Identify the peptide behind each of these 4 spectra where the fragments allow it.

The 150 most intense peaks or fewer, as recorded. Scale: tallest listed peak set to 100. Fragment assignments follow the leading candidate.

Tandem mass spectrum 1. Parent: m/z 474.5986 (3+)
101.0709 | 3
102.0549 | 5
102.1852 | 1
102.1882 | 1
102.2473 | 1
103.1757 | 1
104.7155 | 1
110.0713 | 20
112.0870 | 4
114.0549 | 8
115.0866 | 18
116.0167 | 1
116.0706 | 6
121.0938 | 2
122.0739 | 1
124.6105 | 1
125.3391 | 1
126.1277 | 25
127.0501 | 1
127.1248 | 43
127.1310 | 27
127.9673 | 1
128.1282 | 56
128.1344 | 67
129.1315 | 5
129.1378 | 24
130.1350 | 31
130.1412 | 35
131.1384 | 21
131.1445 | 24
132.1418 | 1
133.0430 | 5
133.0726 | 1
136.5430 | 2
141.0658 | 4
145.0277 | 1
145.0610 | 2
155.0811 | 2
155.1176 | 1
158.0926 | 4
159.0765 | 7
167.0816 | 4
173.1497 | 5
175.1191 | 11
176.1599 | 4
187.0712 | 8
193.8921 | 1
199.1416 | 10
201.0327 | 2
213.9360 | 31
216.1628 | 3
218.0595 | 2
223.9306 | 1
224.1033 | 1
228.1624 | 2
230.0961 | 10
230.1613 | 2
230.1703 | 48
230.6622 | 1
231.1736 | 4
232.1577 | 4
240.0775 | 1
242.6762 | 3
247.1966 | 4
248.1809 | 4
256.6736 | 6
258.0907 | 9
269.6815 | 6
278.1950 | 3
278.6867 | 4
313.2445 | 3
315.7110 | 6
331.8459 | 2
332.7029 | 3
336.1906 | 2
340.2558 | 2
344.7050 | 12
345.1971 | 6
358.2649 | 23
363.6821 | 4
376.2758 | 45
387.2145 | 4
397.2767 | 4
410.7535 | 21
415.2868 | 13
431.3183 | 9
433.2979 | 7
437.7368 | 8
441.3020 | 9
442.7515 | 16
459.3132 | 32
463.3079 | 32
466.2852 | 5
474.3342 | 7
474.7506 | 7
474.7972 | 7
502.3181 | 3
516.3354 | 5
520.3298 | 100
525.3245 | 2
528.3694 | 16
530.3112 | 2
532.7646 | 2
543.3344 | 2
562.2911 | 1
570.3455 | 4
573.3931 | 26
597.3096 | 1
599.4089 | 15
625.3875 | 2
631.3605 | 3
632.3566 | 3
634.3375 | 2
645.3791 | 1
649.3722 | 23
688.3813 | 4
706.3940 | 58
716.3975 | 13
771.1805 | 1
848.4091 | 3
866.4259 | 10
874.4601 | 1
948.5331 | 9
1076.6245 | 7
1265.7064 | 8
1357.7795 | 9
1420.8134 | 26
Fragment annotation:
376.2758: y1 +K[+229.1629]
463.3079: y2 +S
232.1577: y2(2+)
520.3298: y3 +G
649.3722: y4 +E
706.3940: y5 +G
866.4259: y6 +C[+57.0215]
532.7646: y8(2+) +TP
358.2649: b1 +[+229.1629]-K
459.3132: b2 +T
230.1613: b2(2+)
278.6867: b3(2+) +P
716.3975: b4 +C[+57.0215]
387.2145: b5(2+) +G
502.3181: y3-18
631.3605: y4-18
688.3813: y5-18
848.4091: y6-18
441.3020: b2-18
269.6815: b3-18(2+)
431.3183: a2
528.3694: a3
127.0501: int. GS-18
145.0610: int. GS
159.0765: int. GE-28
187.0712: int. GE
218.0595: int. C[+57.0215]G
230.0961: int. PC[+57.0215]-28
258.0907: int. PC[+57.0215]
102.0549: imm. E
133.0430: imm. C(cam)
230.1703: tag ion
126.1277: tag reporter
127.1248: tag reporter
127.1310: tag reporter
128.1282: tag reporter
128.1344: tag reporter
129.1315: tag reporter
129.1378: tag reporter
130.1350: tag reporter
130.1412: tag reporter
131.1384: tag reporter
131.1445: tag reporter
132.1418: tag reporter 13C
231.1736: tag ion 13C
Proposed sequence: [+229.1629]-KTPC[+57.0215]GEGSK[+229.1629] - 80%; K[+229.1629]TPC[+57.0215]GEGSK[+229.1629] - 20%
Too few site-determining ions to place the modification firmly.
Organism: Homo sapiens

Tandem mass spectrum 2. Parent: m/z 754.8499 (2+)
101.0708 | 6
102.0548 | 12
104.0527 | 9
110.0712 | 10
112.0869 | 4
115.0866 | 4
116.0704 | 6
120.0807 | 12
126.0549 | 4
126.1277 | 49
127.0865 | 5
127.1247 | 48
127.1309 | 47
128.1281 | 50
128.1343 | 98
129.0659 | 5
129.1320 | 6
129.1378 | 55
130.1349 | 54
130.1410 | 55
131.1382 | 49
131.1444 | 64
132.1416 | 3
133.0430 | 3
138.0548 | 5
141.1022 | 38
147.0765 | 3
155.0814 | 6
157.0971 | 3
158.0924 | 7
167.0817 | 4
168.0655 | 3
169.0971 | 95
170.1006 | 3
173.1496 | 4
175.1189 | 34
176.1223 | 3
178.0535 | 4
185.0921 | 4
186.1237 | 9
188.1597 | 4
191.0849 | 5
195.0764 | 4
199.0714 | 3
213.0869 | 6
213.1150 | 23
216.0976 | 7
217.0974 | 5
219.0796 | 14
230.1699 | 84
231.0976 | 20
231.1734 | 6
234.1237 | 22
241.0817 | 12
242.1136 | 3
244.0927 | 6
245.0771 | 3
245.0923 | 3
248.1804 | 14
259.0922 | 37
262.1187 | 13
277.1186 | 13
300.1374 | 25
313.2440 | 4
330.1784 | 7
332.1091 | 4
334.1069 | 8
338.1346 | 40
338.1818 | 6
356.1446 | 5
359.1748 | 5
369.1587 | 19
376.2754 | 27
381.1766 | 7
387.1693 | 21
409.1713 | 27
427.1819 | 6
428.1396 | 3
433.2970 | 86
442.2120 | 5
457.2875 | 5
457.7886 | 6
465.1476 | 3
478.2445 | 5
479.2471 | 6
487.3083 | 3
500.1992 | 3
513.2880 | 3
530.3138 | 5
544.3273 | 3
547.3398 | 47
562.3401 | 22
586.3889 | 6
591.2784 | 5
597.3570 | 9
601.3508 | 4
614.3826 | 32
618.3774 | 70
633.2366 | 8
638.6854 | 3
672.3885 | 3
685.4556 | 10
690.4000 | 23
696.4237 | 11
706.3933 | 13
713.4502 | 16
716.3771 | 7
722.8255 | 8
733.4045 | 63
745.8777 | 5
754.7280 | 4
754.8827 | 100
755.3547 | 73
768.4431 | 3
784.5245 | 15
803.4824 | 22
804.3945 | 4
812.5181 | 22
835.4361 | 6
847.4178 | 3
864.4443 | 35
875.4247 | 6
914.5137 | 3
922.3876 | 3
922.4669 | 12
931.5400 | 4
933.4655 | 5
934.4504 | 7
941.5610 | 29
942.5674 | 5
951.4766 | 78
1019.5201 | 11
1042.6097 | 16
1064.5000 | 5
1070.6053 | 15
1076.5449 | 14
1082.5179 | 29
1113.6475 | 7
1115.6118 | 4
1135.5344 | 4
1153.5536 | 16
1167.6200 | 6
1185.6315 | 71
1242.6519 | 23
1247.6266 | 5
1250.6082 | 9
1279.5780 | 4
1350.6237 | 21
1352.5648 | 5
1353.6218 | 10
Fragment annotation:
376.2754: y1 +K[+229.1629]
433.2970: y2 +G
547.3398: y3 +N
618.3774: y4 +A
733.4045: y5 +D
864.4443: y6 +M
951.4766: y7 +S
1082.5179: y8 +M
1153.5536: y9 +A
1250.6082: y10 +P
259.0922: b2 +EE
356.1446: b3 +P
427.1819: b4 +A
530.3138: y3-17
601.3508: y4-17
716.3771: y5-17
847.4178: y6-17
933.4655: y7-18
934.4504: y7-17
1064.5000: y8-18
1135.5344: y9-18
241.0817: b2-18
338.1346: b3-18
409.1713: b4-18
102.0548: a1
231.0976: a2
300.1374: int. PAM
334.1069: int. SMD
387.1693: int. PAMS
465.1476: int. MSMD
633.2366: int. PAMSMD
104.0527: imm. M
230.1699: tag ion
126.1277: tag reporter
127.1247: tag reporter
127.1309: tag reporter
128.1281: tag reporter
128.1343: tag reporter
129.1320: tag reporter
129.1378: tag reporter
130.1349: tag reporter
130.1410: tag reporter
131.1382: tag reporter
131.1444: tag reporter
132.1416: tag reporter 13C
231.1734: tag ion 13C
Proposed sequence: EEPAMSMDANGK[+229.1629] - 99%
Organism: Homo sapiens

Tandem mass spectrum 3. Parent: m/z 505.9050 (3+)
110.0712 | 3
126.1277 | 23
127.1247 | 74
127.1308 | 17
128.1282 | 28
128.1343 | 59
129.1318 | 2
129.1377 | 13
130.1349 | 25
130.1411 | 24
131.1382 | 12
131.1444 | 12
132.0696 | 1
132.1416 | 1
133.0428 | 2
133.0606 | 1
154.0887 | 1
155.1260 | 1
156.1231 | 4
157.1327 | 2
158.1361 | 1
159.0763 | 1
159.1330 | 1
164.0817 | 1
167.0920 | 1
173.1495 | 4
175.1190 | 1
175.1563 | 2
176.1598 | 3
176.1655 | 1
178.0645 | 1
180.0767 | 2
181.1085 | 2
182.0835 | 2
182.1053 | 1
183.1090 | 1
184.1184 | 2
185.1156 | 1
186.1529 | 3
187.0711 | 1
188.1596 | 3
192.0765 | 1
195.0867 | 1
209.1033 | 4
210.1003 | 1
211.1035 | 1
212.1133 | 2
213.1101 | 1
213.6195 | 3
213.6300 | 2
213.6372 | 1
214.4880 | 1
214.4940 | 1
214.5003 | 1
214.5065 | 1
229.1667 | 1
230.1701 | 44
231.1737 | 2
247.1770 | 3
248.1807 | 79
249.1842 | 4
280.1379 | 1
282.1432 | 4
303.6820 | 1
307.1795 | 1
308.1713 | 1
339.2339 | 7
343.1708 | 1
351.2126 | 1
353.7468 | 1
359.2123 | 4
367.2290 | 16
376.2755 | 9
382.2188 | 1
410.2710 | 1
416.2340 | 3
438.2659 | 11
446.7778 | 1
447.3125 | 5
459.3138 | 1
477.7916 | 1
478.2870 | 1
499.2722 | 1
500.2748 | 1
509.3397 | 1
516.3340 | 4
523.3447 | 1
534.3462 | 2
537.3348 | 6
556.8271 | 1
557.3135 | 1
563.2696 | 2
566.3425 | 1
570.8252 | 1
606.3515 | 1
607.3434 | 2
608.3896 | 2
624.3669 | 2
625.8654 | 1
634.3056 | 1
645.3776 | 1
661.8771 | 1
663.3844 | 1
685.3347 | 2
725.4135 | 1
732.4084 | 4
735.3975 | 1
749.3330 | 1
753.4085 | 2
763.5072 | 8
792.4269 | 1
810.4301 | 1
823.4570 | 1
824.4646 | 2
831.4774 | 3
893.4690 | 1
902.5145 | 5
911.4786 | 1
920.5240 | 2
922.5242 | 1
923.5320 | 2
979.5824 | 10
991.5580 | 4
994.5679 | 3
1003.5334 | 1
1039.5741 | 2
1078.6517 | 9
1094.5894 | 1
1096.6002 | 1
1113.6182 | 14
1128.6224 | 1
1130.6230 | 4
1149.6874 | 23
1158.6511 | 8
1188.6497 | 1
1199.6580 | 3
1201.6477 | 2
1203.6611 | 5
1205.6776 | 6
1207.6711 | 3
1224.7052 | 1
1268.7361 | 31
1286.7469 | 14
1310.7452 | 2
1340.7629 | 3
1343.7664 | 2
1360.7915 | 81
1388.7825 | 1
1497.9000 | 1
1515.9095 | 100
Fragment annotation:
376.2755: y1 +K[+229.1629]
447.3125: y2 +A
607.3434: y3 +C[+57.0215]
416.2340: b2 +[+229.1629]-GE
563.2696: b3 +M[+15.9949]
634.3056: b4 +A
749.3330: b5 +D
499.2722: b3-64
685.3347: b5-64
133.0428: imm. C(cam)
230.1701: tag ion
126.1277: tag reporter
127.1247: tag reporter
127.1308: tag reporter
128.1282: tag reporter
128.1343: tag reporter
129.1318: tag reporter
129.1377: tag reporter
130.1349: tag reporter
130.1411: tag reporter
131.1382: tag reporter
131.1444: tag reporter
132.1416: tag reporter 13C
231.1737: tag ion 13C
Proposed sequence: [+229.1629]-GEM[+15.9949]ADC[+57.0215]C[+57.0215]AK[+229.1629] - 55%; another sequence or form - 45%

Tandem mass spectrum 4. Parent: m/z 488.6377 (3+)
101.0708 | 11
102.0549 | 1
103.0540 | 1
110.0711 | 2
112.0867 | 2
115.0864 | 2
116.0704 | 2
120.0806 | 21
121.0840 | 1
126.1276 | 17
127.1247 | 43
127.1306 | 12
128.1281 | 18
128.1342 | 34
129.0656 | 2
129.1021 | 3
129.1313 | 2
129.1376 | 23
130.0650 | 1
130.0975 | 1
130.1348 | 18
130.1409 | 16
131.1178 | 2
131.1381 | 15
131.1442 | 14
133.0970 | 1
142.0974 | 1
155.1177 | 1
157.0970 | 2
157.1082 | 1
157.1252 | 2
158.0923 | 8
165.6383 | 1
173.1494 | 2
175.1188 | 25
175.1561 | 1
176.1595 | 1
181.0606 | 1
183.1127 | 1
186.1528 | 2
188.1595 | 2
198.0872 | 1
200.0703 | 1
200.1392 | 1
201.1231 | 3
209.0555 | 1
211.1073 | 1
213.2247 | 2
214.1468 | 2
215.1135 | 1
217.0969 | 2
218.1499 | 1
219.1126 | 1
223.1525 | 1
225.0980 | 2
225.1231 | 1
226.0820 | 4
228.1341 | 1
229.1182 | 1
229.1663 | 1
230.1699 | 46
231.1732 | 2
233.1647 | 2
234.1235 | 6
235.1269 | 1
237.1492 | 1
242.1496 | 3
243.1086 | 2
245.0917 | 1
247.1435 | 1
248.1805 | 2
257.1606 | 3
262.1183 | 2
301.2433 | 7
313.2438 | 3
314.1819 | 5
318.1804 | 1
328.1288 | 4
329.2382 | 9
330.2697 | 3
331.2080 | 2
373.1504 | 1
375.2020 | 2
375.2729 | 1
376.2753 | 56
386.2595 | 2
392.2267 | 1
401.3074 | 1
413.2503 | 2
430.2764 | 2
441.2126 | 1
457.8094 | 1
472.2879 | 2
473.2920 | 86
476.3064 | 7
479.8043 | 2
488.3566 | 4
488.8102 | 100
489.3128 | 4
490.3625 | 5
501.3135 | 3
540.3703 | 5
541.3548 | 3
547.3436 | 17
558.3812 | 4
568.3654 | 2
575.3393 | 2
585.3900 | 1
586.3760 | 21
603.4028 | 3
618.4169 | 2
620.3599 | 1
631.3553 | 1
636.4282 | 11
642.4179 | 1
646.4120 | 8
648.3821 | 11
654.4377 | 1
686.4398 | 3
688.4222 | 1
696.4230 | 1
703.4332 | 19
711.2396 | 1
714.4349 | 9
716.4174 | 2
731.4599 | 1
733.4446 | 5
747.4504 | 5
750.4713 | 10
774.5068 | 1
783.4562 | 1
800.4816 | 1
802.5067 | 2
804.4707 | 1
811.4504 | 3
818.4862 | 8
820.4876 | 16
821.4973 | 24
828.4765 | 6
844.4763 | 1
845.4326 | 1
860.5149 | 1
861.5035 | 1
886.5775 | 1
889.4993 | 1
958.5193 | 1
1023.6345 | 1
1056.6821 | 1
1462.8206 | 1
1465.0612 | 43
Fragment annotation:
376.2753: y1 +K[+229.1629]
636.4282: y3 +FL
750.4713: y4 +N
331.2080: y6(3+) +LQ
473.2920: b2 +K[+229.1629]D
237.1492: b2(2+)
586.3760: b3 +L
714.4349: b4 +Q
828.4765: b5 +N
618.4169: y3-18
733.4446: y4-17
861.5035: y5-17
568.3654: b3-18
696.4230: b4-18
811.4504: b5-17
958.5193: b6-17
330.2697: a1
558.3812: a3
686.4398: a4
800.4816: a5
375.2020: int. NFL
101.0708: imm. Q
120.0806: imm. F
230.1699: tag ion
126.1276: tag reporter
127.1247: tag reporter
127.1306: tag reporter
128.1281: tag reporter
128.1342: tag reporter
129.1313: tag reporter
129.1376: tag reporter
130.1348: tag reporter
130.1409: tag reporter
131.1381: tag reporter
131.1442: tag reporter
121.0840: imm. F 13C
231.1732: tag ion 13C
Proposed sequence: K[+229.1629]DLQNFLK[+229.1629] - 75%; [+229.1629]-KDLQNFLK[+229.1629] - 5%; another sequence or form - 20%
Too few site-determining ions to place the modification firmly.

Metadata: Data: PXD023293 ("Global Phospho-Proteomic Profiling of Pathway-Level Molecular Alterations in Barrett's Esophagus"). Sample origin: Homo sapiens. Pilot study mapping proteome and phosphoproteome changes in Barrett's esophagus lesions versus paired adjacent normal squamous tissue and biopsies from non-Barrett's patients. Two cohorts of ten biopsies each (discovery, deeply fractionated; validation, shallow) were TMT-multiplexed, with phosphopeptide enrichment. Cleaved with trypsin. The instrument was Q Exactive HF-X. Fragment m/z values are singly charged equivalents where a charge could be assigned, and as recorded otherwise.